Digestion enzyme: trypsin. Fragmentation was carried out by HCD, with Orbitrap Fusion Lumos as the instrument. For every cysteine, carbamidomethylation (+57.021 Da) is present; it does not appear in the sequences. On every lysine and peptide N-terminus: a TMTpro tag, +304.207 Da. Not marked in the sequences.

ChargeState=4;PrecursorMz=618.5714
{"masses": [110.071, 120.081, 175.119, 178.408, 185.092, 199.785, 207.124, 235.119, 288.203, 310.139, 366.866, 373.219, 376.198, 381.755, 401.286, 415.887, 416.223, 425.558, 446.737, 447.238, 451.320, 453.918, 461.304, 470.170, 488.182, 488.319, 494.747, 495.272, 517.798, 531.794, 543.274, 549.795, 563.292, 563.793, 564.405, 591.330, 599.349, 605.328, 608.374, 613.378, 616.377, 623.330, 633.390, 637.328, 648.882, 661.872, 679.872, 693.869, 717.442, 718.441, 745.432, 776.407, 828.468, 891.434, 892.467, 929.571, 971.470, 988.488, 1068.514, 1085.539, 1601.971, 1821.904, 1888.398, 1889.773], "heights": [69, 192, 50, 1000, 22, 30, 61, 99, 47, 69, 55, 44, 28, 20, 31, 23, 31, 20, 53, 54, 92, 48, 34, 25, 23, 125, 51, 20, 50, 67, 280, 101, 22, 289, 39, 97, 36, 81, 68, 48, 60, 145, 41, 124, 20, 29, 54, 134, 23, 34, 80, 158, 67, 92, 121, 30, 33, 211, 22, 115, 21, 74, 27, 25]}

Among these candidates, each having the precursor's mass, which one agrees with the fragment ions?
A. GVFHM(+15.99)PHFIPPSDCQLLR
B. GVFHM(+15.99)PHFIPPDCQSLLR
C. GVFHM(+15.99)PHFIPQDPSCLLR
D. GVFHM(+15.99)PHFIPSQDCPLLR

Candidate B.

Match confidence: 99%
Ions assigned:
175.119 y(1)+ +R
288.203 y(2)+ +L
401.286 y(3)+ +L
488.319 y(4)+ +S
616.377 y(5)+ +Q
776.407 y(6)+ +C
891.434 y(7)+ +D
988.488 y(8)+ +P
494.747 y(8)++
1085.539 y(9)+ +P
543.274 y(9)++
461.304 b(2)+ +GV
608.374 b(3)+ +F
745.432 b(4)+ +H
373.219 b(4)++
892.467 b(5)+ +M(+15.99)
446.737 b(5)++
563.793 b(7)++ +PH
376.198 b(7)+++
637.328 b(8)++ +F
693.869 b(9)++ +I
599.349 y(5)-NH3+
971.470 y(8)-NH3+
1068.514 y(9)-NH3+
828.468 b(5)-CH4SO+
207.124 internal PH-CO
235.119 internal PH
310.139 internal PPD
470.170 internal PPDC
495.272 internal PHFI
110.071 Imm-H
120.081 Imm-F
447.238 b(5)++ M+1